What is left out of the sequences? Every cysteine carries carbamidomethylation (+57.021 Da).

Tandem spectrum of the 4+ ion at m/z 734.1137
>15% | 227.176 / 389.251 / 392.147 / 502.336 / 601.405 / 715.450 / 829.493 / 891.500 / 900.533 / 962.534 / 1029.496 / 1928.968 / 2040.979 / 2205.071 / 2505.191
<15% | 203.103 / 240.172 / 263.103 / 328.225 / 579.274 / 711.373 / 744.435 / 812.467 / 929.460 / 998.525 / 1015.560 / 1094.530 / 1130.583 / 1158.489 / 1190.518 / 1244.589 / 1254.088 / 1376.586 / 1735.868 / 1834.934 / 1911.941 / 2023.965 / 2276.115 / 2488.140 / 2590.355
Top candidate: LITTGGDAFEAEREQWNDANNVLTIR [weak]; else LITTGGDAFEAEREQWNDANNVLTLR [weak]
I/L variants: identical fragment masses.
Neutral mass: 2932.426 Da
Identified fragments (first sequence):
- int. TT, 203.10
- b2, 227.18
- b3, 328.23
- y3, 389.25
- y4, 502.34
- y5, 601.41
- b8-18, 711.37
- y6, 715.45
- y7-17, 812.47
- y7, 829.49
- y8, 900.53
- y15^2, 929.46
- y9-17, 998.53
- y9, 1015.56
- y18-17^2, 1094.53
- y22-17^2, 1244.59
- y16-17, 1911.94
- y16, 1928.97
- y17-17, 2040.98
- y18, 2205.07
- y19, 2276.12
- y22-17, 2488.14
- y22, 2505.19

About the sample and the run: Taxon: Enterobacter cloacae. Recorded for this sample: strain: ATCC 23355; material: cell lysate; extract: streptavidin enrichment of click-labelled proteins. The proteins were cleaved with trypsin. The instrument in this experiment was Q Exactive Plus. Fragments with a clear isotope pattern were recalculated as singly charged ions.